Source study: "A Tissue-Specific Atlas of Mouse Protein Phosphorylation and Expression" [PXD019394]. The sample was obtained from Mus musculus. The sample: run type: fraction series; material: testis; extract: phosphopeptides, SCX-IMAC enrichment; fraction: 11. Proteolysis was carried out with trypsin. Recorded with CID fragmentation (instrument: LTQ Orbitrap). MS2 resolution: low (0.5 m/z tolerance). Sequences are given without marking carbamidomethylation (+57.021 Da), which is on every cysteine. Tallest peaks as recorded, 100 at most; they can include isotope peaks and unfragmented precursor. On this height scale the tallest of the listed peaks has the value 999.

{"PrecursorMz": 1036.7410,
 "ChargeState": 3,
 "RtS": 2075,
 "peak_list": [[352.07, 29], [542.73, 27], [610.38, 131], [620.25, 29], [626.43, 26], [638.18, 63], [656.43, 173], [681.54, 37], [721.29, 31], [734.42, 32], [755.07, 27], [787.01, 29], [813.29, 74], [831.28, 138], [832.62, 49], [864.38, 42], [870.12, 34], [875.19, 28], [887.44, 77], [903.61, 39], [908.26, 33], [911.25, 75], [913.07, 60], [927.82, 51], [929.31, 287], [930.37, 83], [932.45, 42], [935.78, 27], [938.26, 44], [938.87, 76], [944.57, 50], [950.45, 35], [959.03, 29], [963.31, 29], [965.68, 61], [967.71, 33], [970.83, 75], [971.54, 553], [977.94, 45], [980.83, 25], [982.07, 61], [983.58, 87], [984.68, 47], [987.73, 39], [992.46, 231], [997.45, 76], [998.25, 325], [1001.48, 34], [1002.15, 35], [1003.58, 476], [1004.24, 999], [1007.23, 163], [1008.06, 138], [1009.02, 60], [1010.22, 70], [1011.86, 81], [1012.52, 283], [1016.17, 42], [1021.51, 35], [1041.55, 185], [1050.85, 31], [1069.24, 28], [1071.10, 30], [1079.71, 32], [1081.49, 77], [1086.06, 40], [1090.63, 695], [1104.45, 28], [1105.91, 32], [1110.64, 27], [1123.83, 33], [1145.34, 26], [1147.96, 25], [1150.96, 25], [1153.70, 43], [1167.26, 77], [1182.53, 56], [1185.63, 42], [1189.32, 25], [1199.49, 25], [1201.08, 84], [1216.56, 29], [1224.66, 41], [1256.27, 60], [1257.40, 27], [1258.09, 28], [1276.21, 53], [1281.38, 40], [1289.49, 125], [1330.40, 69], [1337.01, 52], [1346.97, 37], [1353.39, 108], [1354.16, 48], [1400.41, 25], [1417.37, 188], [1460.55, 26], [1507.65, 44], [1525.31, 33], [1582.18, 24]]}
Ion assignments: [(1004.24, "precursor-H3PO4 3+"), (1090.63, "y18 2+"), (929.31, "b8 or b16 2+"), (1041.55, "y18-H3PO4 2+"), (831.28, "b8-H3PO4"), (610.38, "y5"), (1201.08, "b21-H3PO4 2+"), (911.25, "b8-H2O"), (944.57, "y16-H3PO4 2+"), (1153.70, "y10-H3PO4"), (1147.96, "y19 2+")]
Leading candidate: VS[Phospho]DSESEDPPRPQAS[Phospho]DS[Phospho]ESEELPKPR (35%) or VSDS[Phospho]ESEDPPRPQAS[Phospho]DS[Phospho]ESEELPKPR (15%) or VS[Phospho]DSESEDPPRPQAS[Phospho]DSES[Phospho]EELPKPR (15%) or VSDS[Phospho]ESEDPPRPQAS[Phospho]DSES[Phospho]EELPKPR (5%)